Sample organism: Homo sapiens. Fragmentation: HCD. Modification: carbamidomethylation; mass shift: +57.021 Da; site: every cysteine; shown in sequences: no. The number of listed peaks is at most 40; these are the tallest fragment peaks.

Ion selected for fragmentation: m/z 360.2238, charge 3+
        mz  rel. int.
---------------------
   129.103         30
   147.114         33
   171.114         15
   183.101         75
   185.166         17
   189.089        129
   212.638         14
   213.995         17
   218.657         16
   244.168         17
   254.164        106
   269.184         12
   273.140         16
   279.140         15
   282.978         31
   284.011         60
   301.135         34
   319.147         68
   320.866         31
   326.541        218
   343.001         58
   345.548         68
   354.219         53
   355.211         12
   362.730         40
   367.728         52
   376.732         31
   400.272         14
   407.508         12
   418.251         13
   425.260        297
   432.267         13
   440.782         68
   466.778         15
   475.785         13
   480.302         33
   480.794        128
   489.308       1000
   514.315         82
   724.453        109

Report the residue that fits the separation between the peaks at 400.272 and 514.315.
Measured gap 114.043 versus residue mass 114.043: a match to asparagine (N).

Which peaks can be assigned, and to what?
129.103 is y1-H2O, 147.114 is y1, 171.114 is a2, 244.168 is y2, 254.164 is internal PR, 326.541 is y8+++, 354.219 is prec-H2O+++, 355.211 is b3, 362.730 is y6++, 400.272 is y3, 418.251 is b7++, 432.267 is y7-NH3++, 440.782 is y7++, 466.778 is b8++, 480.794 is y8-NH3++, 489.308 is y8++, 514.315 is y4, 724.453 is y6

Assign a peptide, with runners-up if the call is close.
TPRPLNRPK, probability 99%